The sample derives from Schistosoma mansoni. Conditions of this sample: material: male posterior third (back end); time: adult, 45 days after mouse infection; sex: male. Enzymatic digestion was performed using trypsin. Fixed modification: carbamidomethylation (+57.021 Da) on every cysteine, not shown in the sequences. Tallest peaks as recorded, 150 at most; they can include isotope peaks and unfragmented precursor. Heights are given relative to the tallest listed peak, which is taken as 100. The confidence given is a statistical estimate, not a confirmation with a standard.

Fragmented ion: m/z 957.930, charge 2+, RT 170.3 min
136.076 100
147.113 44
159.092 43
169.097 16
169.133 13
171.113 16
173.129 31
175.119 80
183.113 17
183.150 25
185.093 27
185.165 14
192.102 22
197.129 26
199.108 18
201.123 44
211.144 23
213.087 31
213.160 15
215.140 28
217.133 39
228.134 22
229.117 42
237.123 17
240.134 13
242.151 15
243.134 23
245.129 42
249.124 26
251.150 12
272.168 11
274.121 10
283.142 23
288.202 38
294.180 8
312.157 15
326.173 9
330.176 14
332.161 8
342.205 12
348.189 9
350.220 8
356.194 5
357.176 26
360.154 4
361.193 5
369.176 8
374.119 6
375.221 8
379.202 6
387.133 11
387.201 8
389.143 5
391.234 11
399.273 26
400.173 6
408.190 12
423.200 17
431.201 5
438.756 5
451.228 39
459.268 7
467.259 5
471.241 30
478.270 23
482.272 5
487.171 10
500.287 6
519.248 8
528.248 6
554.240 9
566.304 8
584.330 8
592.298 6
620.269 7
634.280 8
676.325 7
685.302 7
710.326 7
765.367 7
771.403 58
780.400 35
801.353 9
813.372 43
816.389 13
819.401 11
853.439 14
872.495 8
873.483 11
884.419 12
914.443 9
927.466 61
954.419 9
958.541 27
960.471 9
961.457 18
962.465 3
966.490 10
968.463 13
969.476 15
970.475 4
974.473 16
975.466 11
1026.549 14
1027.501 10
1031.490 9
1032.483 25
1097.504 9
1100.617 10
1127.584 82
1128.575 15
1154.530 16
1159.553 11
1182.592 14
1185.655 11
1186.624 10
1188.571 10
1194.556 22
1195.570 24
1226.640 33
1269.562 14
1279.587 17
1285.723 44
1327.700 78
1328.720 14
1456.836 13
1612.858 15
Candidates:
- YTPDPFYFAGYDSPFK	very likely
Theoretical neutral mass: 1913.8512 Da; Explained intensity: 13%; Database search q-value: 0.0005; Protein match: Heme-binding protein 1 (G4VKX8); Residues: 150-165
What each peak is:
136.076 → Imm-Y
147.113 → y1
237.123 → a2
294.180 → y2
391.234 → y3
478.270 → y4
813.372 → y7
884.419 → y8
1031.490 → y9
1194.556 → y10
1195.570 → y10 iso1